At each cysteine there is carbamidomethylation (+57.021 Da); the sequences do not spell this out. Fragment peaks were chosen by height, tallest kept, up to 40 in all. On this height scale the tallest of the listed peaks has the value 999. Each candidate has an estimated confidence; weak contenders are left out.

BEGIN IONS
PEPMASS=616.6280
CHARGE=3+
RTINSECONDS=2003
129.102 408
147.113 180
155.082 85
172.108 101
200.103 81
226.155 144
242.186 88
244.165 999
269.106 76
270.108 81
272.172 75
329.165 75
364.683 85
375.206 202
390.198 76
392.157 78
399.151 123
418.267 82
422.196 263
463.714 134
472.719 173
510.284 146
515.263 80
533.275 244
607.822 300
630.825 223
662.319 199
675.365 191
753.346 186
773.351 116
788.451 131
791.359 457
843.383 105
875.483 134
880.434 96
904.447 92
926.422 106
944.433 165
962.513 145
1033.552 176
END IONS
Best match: KLMHM(+15.99)ADTIEEGTMPK 0.95; or KLM(+15.99)HMADTIEEGTMPK 0.05
Positional isomers that this scan does not fully resolve.
Chemical formula: C77H130N20O26S3; Precursor error: -0.3 ppm; Intensity explained: 67%; Source protein: Guanine nucleotide-binding protein G(t) subunit alpha-1 (GNAT1, P11488); Location: 102-117; Organism: Homo sapiens
Peaks accounted for (first sequence): [(147.11, "y1"), (244.17, "y2"), (375.21, "y3"), (533.28, "y5"), (662.32, "y6"), (791.36, "y7"), (904.45, "y8"), (242.19, "b2"), (510.28, "b4"), (329.17, "b5²⁺"), (364.68, "b6²⁺"), (843.38, "b7"), (422.20, "b7²⁺"), (944.43, "b8"), (472.72, "b8²⁺"), (129.10, "y1-H2O"), (226.16, "y2-H2O"), (515.26, "y5-H2O"), (773.35, "y7-H2O"), (880.43, "b8-CH4SO"), (926.42, "b8-H2O"), (463.71, "b8-H2O²⁺"), (269.11, "internal-MH")]

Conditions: Species sampled: Homo sapiens. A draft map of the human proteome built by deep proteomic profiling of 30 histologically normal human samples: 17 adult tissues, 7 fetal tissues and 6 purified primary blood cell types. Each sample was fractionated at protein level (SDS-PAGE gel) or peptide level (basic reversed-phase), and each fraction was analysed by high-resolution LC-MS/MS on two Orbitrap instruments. Sample details: clinical group: histologically normal; time: adult; material: retina; extract: basic reversed-phase peptide fractionation; method: basic reversed-phase fractionation, LTQ Orbitrap Elite; fraction: 23. Digestion of the proteins employed trypsin. Fragmented using HCD.